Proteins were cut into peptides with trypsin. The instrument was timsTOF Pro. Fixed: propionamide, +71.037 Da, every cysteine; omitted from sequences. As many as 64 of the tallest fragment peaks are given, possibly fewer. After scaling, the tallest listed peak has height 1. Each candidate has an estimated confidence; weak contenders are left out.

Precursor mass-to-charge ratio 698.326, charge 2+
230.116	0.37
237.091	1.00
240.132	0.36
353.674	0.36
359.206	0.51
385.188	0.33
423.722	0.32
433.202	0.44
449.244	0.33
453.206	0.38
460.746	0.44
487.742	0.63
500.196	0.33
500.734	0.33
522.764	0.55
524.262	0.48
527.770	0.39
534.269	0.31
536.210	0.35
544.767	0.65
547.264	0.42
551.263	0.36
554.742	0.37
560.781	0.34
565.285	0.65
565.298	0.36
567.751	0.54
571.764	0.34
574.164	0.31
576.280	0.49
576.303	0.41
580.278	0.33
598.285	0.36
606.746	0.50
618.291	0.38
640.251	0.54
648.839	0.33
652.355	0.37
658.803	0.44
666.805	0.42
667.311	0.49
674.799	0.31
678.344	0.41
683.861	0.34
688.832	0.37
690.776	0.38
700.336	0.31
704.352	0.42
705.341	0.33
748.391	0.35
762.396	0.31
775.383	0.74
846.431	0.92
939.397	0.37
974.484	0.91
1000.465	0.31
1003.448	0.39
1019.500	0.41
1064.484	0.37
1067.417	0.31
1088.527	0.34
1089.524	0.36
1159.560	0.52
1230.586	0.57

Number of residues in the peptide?
It contains 13 residues.

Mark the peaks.
237.091  y2+
576.280  b5+
704.352  b6+
775.383  b7+
846.431  b8+
423.722  b8++
974.484  b9+
487.742  b9++
1088.527  b10+
544.767  b10++
1159.560  b11+
580.278  b11++
1230.586  b12+
571.764  b11-NH3++
1089.524  b10+ isotope

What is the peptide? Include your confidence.
NPHVQQAAQNAAM[Oxidation]
Confidence: 99%

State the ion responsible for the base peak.
Assignment for m/z 237.091: y2+, i.e. the last 2 residues (AM), charge 1+.

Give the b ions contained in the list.
b5, b6, b7, b8, b9, b10, b11 and b12.

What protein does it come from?
Secretory carrier-associated membrane protein 5 (SCAMP5, Q8TAC9), residues 197 to 209.

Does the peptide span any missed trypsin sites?
No, none.